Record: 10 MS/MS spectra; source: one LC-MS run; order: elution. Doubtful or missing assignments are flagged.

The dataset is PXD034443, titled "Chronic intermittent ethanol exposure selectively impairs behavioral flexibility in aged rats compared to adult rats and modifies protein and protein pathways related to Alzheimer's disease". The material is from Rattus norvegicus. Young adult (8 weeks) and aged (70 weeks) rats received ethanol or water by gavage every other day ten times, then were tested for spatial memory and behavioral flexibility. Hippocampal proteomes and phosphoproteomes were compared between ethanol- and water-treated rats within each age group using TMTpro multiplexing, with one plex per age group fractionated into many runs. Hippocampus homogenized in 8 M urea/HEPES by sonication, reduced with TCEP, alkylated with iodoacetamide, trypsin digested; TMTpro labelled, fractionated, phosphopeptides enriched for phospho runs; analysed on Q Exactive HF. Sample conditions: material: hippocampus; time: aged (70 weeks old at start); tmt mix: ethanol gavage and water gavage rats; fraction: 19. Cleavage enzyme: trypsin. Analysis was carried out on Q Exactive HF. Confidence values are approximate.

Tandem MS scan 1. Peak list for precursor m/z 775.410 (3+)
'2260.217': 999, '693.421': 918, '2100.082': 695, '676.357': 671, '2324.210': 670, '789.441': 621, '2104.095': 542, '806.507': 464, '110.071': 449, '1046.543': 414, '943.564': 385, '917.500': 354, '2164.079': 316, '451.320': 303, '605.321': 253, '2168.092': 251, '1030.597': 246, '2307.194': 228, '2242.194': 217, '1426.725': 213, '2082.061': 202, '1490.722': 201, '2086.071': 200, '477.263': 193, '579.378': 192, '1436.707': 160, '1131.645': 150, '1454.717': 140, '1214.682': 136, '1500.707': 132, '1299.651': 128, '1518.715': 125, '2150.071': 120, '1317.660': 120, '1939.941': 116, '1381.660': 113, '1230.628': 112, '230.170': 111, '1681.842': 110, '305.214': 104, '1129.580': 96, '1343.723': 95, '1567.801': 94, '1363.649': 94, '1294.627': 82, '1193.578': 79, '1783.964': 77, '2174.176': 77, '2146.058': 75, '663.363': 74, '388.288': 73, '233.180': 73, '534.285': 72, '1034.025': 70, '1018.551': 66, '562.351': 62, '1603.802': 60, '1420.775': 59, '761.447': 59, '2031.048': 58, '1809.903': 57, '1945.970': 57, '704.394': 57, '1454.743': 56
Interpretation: [+304.2071]-GDGAALQEM[+15.9949]TSHINQK[+304.2071]
Match probability: 0.99
Theoretical neutral mass: 2323.2087 Da | Bonds covered: 14 of 15
Fragment annotation:
- 110.07: Imm-H
- 305.21: whole tag
- 451.32: y1
- 477.26: b2
- 534.29: b3
- 562.35: y2-NH3
- 579.38: y2
- 605.32: b4
- 676.36: b5
- 693.42: y3
- 761.45: a6
- 789.44: b6
- 806.51: y4
- 917.50: b7
- 943.56: y5
- 1018.55: a8
- 1030.60: y6
- 1046.54: b8
- 1129.58: b9-CH4SO
- 1131.65: y7
- 1193.58: b9
- 1214.68: y8-CH4SO
- 1230.63: b10-CH4SO
- 1294.63: b10
- 1317.66: b11-CH4SO
- 1343.72: y9-CH4SO
- 1363.65: b11-H2O
- 1381.66: b11
- 1454.72: b12-CH4SO
- 1490.72: a12
- 1500.71: b12-H2O
- 1518.72: b12
- 1567.80: b13-CH4SO
- 1681.84: b14-CH4SO
- 1783.96: y14-CH4SO
- 1809.90: b15-CH4SO
- 1945.97: y15-NH3
- 2324.21: parent

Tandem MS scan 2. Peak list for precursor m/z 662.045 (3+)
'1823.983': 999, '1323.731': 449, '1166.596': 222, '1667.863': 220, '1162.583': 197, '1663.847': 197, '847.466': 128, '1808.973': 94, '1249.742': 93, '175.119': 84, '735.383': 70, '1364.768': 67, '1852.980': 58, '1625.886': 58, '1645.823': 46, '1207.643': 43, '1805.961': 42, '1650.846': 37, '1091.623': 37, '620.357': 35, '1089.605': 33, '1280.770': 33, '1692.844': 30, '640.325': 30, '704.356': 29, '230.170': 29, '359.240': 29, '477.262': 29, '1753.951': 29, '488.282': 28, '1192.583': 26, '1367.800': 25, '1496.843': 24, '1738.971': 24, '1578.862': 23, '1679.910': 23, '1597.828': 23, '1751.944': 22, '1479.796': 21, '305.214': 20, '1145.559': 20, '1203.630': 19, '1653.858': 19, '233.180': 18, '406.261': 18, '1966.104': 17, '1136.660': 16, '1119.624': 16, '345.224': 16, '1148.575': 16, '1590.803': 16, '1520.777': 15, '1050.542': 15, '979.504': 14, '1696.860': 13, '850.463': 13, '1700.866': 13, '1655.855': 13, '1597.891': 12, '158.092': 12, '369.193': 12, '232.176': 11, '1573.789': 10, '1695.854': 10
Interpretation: [+304.2071]-TVDDLK[+304.2071]SEELAR
Match probability: 0.99
Theoretical neutral mass: 1983.1134 Da | Bonds covered: 11 of 11 | From protein: Protein Shroom2 (Shroom2, Q7TP36)
Fragment annotation:
- 158.09: y1-NH3
- 175.12: y1
- 305.21: whole tag
- 359.24: y3
- 406.26: b1
- 488.28: y4
- 620.36: b3
- 704.36: y6
- 735.38: b4
- 1119.62: y7-NH3
- 1136.66: y7
- 1249.74: y8
- 1280.77: b6
- 1364.77: y9
- 1367.80: b7
- 1479.80: y10
- 1496.84: b8
- 1578.86: y11
- 1597.89: a9
- 1625.89: b9
- 1738.97: b10

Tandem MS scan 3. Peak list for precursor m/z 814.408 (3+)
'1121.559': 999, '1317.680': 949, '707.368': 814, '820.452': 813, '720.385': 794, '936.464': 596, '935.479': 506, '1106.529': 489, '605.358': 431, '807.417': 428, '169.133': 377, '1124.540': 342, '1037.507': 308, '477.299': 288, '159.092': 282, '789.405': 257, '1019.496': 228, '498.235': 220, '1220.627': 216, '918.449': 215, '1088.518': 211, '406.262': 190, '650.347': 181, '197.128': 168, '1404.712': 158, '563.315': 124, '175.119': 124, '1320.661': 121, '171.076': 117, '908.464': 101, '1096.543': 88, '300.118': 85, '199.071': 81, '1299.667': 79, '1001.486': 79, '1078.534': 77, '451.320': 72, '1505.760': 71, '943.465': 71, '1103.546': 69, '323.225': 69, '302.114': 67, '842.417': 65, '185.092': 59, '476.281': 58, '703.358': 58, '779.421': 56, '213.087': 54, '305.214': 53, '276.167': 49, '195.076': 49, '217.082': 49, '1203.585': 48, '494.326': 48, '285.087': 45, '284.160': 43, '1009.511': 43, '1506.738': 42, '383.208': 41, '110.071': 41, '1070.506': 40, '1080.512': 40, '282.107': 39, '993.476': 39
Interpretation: [+304.2071]-TAQDSETSPVWDLGSSSLTR
Match probability: 0.99
Theoretical neutral mass: 2440.2043 Da | Bonds covered: 18 of 19
Fragment annotation:
- 159.09: Imm-W
- 169.13: int(PV-CO)
- 175.12: y1
- 185.09: int(SP)
- 197.13: int(PV)
- 199.07: int(SE-H2O)
- 217.08: int(SE)
- 276.17: y2
- 284.16: int(SPV)
- 302.11: int(WD)
- 305.21: whole tag
- 383.21: int(PVW)
- 406.26: b1
- 476.28: y4
- 477.30: b2
- 498.24: int(PVWD)
- 563.32: y5
- 605.36: b3
- 650.35: y6
- 703.36: b4-NH3
- 707.37: y7
- 720.39: b4
- 779.42: a5
- 789.41: b5-H2O
- 807.42: b5
- 820.45: y8
- 908.46: a6
- 918.45: b6-H2O
- 935.48: y9
- 936.46: b6
- 1009.51: a7
- 1019.50: b7-H2O
- 1037.51: b7
- 1096.54: a8
- 1103.55: y10-H2O
- 1106.53: b8-H2O
- 1121.56: y10
- 1124.54: b8
- 1203.59: b9-H2O
- 1220.63: y11
- 1299.67: y12-H2O
- 1317.68: y12
- 1320.66: b10
- 1404.71: y13
- 1505.76: y14
- 1506.74: b11

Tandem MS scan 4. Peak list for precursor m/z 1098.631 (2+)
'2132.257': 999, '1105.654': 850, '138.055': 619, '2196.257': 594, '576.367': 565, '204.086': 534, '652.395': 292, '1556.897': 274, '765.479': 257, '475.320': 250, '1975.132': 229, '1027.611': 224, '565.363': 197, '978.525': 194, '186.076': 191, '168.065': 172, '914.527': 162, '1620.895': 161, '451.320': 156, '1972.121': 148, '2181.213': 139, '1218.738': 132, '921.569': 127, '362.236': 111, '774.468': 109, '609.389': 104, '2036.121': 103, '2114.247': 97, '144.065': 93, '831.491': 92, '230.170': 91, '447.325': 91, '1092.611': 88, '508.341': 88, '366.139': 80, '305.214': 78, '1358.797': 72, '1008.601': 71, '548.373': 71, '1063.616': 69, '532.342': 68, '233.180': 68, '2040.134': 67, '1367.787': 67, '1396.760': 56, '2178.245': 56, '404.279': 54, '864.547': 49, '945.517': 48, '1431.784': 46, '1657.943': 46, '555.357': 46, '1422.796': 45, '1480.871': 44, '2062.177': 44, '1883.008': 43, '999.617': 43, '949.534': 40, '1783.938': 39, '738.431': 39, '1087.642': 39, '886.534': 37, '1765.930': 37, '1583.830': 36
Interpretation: [+304.2071]-GLTPTGM[+15.9949]LPSGVLSGGK[+304.2071]
Match probability: 0.99
Theoretical neutral mass: 2195.2481 Da | Bonds covered: 15 of 16 | From protein: Protein phosphatase 3 catalytic subunit alpha (Ppp3ca, P63329)
Fragment annotation:
- 305.21: whole tag
- 362.24: b1
- 447.33: a2
- 451.32: y1
- 475.32: b2
- 508.34: y2
- 548.37: a3
- 565.36: y3
- 576.37: b3
- 652.40: y4
- 765.48: y5
- 774.47: b5
- 831.49: b6
- 864.55: y6
- 914.53: b7-CH4SO
- 921.57: y7
- 978.53: b7
- 1008.60: y8
- 1027.61: b8-CH4SO
- 1087.64: y9-H2O
- 1105.65: y9
- 1218.74: y10
- 1358.80: y12-CH4SO
- 1367.79: b12-CH4SO
- 1422.80: y12
- 1431.78: b12
- 1480.87: b13-CH4SO
- 1556.90: y14-CH4SO
- 1620.90: y14
- 1657.94: y15-CH4SO
- 2196.26: parent

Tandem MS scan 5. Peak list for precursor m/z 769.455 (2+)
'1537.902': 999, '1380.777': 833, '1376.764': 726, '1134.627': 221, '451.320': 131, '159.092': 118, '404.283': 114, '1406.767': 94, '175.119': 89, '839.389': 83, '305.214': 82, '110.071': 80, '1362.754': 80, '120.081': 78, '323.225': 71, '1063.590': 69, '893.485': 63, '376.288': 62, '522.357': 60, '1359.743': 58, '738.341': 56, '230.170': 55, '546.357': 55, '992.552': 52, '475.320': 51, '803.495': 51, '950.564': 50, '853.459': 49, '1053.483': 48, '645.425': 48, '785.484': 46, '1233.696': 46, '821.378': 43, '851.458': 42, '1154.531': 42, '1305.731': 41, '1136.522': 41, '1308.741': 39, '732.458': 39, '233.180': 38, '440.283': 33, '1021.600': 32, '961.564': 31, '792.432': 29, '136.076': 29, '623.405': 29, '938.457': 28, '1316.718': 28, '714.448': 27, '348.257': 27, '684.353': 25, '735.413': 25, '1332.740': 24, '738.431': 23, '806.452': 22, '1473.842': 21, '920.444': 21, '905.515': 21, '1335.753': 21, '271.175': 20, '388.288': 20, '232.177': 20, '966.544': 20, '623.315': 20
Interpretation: [+304.2071]-VAAVSAFAQTLR
Match probability: 0.99
Theoretical neutral mass: 1536.8949 Da | Bonds covered: 9 of 11 | From protein: Transcription factor RFX3 (Rfx3, A0A8I6AF97)
Fragment annotation:
- 120.08: Imm-F
- 175.12: y1
- 271.18: y2-NH3
- 305.21: whole tag
- 376.29: a1
- 404.28: b1
- 475.32: b2
- 546.36: b3
- 645.43: b4
- 714.45: b5-H2O
- 732.46: b5
- 735.41: y6
- 785.48: b6-H2O
- 803.50: b6
- 806.45: y7
- 893.49: y8
- 950.56: b7
- 992.55: y9
- 1021.60: b8
- 1063.59: y10
- 1134.63: y11
- 1537.90: parent

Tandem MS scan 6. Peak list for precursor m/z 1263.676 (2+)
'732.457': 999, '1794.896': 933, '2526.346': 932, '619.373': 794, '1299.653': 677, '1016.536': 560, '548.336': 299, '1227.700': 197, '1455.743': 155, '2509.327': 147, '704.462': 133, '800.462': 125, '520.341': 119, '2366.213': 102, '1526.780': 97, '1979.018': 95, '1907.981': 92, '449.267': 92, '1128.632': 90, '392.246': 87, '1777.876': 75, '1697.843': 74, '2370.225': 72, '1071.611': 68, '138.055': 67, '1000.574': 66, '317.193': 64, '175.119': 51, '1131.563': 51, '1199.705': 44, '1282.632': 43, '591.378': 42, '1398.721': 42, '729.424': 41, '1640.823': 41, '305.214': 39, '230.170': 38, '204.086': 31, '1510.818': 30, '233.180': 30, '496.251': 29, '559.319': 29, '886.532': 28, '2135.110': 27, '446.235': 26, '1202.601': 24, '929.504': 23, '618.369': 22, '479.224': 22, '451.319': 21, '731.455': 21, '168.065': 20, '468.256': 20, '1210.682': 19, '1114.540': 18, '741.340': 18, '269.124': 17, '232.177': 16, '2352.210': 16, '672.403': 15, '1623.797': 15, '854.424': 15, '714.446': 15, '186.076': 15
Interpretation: [+304.2071]-SGVALPGNAGVPADSEAGLLEAAR
Match probability: 0.99
Theoretical neutral mass: 2525.3410 Da | Bonds covered: 22 of 23 | From protein: Inactive phospholipase C-like protein 1 (Plcl1, Q62688)
Fragment annotation:
- 175.12: y1
- 269.12: int(PGN)
- 305.21: whole tag
- 317.19: y3
- 392.25: b1
- 446.24: y4
- 449.27: b2
- 496.25: int(PGNAGV)
- 520.34: a3
- 548.34: b3
- 559.32: y5
- 591.38: a4
- 619.37: b4
- 672.40: y6
- 704.46: a5
- 714.45: b5-H2O
- 729.42: y7
- 732.46: b5
- 800.46: y8
- 886.53: b7
- 929.50: y9
- 1000.57: b8
- 1016.54: y10
- 1071.61: b9
- 1114.54: y11-NH3
- 1128.63: b10
- 1131.56: y11
- 1199.71: a11
- 1202.60: y12
- 1210.68: b11-NH3
- 1227.70: b11
- 1282.63: y13-NH3
- 1299.65: y13
- 1398.72: y14
- 1455.74: y15
- 1510.82: b14
- 1526.78: y16
- 1623.80: y17-NH3
- 1640.82: y17
- 1697.84: y18
- 1777.88: y19-NH3
- 1794.90: y19
- 1907.98: y20
- 1979.02: y21
- 2135.11: y23
- 2526.35: parent

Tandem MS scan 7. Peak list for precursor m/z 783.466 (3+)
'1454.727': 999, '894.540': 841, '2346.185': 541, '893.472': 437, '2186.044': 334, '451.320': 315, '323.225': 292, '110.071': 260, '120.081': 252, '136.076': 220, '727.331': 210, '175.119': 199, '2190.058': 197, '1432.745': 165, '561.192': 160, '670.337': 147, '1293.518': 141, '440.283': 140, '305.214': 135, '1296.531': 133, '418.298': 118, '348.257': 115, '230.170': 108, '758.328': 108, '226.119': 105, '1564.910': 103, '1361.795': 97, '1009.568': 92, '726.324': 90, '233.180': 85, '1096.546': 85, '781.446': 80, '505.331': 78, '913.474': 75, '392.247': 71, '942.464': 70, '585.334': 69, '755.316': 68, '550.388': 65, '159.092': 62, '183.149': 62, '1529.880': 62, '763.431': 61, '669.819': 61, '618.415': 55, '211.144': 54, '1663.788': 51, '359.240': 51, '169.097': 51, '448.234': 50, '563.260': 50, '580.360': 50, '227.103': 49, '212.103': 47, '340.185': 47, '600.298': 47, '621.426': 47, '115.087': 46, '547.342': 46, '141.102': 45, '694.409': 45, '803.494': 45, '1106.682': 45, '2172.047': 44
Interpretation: [+304.2071]-LFVTLLDAHQNVIEK[+304.2071]
Match probability: 0.65
Other contenders: [+304.2071]-IVTMTGK[+304.2071]AK[+304.2071]DSER, 0.05; something else, 0.30
Fragment annotation, taking the likeliest candidate:
- 110.07: Imm-H
- 120.08: Imm-F
- 305.21: whole tag
- 418.30: b1
- 451.32: y1
- 580.36: y2
- 1106.68: b7

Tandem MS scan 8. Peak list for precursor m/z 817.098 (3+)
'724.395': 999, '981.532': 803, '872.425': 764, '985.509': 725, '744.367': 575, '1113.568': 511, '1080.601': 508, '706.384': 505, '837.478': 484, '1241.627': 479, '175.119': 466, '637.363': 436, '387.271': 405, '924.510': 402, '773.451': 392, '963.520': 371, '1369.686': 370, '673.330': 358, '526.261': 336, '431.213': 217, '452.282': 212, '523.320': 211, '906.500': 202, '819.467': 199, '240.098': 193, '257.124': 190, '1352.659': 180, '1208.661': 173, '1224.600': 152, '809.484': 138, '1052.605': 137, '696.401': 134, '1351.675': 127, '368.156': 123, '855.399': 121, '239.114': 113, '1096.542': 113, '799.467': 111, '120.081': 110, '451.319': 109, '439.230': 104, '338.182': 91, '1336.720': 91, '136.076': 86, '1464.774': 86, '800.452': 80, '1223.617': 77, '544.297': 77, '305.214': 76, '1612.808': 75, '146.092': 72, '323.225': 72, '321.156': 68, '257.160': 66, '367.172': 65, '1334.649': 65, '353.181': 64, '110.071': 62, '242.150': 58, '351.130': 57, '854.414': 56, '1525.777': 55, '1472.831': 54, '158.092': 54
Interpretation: [+304.2071]-FANSLSGVQQQLQAFSTYR
Match probability: 0.99
Theoretical neutral mass: 2448.2722 Da | Bonds covered: 18 of 18
Fragment annotation:
- 120.08: Imm-F
- 136.08: Imm-Y
- 158.09: y1-NH3
- 175.12: y1
- 242.15: int(QL)
- 257.12: int(QQ)
- 305.21: whole tag
- 321.16: y2-NH3
- 338.18: y2
- 439.23: y3
- 452.28: b1
- 523.32: b2
- 526.26: y4
- 637.36: b3
- 673.33: y5
- 696.40: a4
- 706.38: b4-H2O
- 724.40: b4
- 744.37: y6
- 809.48: a5
- 819.47: b5-H2O
- 837.48: b5
- 854.41: y7-H2O
- 855.40: y7-NH3
- 872.43: y7
- 906.50: b6-H2O
- 924.51: b6
- 963.52: b7-H2O
- 981.53: b7
- 985.51: y8
- 1052.61: a8
- 1080.60: b8
- 1096.54: y9-NH3
- 1113.57: y9
- 1208.66: b9
- 1223.62: y10-H2O
- 1224.60: y10-NH3
- 1241.63: y10
- 1336.72: b10
- 1351.68: y11-H2O
- 1352.66: y11-NH3
- 1369.69: y11
- 1464.77: b11
- 1525.78: y13
- 1612.81: y14

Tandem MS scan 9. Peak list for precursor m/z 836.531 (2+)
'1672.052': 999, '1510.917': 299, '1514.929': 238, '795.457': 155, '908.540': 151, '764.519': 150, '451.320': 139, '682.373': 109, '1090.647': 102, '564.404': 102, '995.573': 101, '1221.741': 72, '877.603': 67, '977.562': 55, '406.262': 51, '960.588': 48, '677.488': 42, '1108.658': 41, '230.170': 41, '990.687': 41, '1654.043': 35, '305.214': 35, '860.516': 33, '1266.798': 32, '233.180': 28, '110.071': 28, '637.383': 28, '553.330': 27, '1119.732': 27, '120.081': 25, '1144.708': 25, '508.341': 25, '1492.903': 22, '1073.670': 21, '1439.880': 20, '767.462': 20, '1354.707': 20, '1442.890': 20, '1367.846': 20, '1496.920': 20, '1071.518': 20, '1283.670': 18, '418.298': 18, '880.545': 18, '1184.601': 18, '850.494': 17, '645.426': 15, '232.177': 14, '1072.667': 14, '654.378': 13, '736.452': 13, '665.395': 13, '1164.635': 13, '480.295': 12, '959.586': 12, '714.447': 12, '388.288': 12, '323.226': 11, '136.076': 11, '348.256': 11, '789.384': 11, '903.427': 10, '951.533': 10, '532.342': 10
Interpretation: [+304.2071]-TFELISIIK[+304.2071]
Match probability: 0.99
Theoretical neutral mass: 1671.0468 Da | Bonds covered: 8 of 8 | From protein: Receptor-type tyrosine-protein phosphatase zeta (Ptprz1, Q62656)
Fragment annotation:
- 120.08: Imm-F
- 305.21: whole tag
- 406.26: b1
- 451.32: y1
- 553.33: b2
- 564.40: y2
- 654.38: a3
- 677.49: y3
- 682.37: b3
- 764.52: y4
- 767.46: a4
- 795.46: b4
- 877.60: y5
- 880.55: a5
- 908.54: b5
- 977.56: b6-H2O
- 990.69: y6
- 995.57: b6
- 1090.65: b7-H2O
- 1108.66: b7
- 1119.73: y7
- 1221.74: b8
- 1266.80: y8
- 1672.05: parent
Probable second peptide in the scan: [+304.2071]-INISQVIAVVGQQNVEGK[+304.2071]/3 at m/z 835.49, with y2 508.34, b2 532.34, y3 637.38, b3 645.43, y4 736.45, y5 850.49, b5 860.52, b6 959.59, b7 1072.67

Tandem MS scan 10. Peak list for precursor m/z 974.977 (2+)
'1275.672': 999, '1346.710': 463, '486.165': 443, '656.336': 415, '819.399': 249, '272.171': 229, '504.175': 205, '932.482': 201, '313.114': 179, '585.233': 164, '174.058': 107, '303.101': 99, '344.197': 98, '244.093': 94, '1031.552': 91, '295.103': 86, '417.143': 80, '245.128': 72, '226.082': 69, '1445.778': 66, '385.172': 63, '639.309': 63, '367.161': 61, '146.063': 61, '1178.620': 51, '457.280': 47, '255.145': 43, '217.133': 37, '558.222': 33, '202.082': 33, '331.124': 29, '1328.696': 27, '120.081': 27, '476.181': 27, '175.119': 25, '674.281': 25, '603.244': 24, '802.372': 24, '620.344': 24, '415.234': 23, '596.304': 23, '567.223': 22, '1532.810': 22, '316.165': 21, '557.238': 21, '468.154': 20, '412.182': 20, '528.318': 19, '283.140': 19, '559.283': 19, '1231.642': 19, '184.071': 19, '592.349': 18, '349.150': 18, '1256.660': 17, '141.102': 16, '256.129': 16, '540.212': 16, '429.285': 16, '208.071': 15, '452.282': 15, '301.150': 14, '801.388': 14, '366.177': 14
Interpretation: [+42.0106]-MENSVAPFVLYPGTEPR
Match probability: 0.99
Theoretical neutral mass: 1947.9400 Da | Bonds covered: 14 of 16 | From protein: Kelch repeat and BTB domain containing 11 (Kbtbd11, D4A5J1)
Fragment annotation:
- 120.08: Imm-F
- 146.06: a1
- 174.06: b1
- 175.12: y1
- 184.07: int(NS-H2O)
- 202.08: int(NS)
- 217.13: int(PF-CO)
- 226.08: int(EN-H2O)
- 244.09: int(EN)
- 245.13: int(PF)
- 255.15: y2-NH3
- 256.13: int(PGT)
- 272.17: y2
- 283.14: int(NSV-H2O)
- 301.15: int(NSV)
- 303.10: b2
- 313.11: int(ENS-H2O)
- 316.17: int(APF)
- 331.12: int(ENS)
- 344.20: int(PFV)
- 385.17: int(PGTE)
- 415.23: int(VAPF)
- 417.14: b3
- 457.28: int(PFVL)
- 476.18: a4
- 486.17: b4-H2O
- 504.18: b4
- 559.28: y5
- 585.23: b5-H2O
- 603.24: b5
- 620.34: int(PFVLY)
- 639.31: y6-NH3
- 656.34: y6
- 674.28: b6
- 801.39: y7-H2O
- 802.37: y7-NH3
- 819.40: y7
- 932.48: y8
- 1031.55: y9
- 1178.62: y10
- 1275.67: y11
- 1328.70: y12-H2O
- 1346.71: y12
- 1445.78: y13
- 1532.81: y14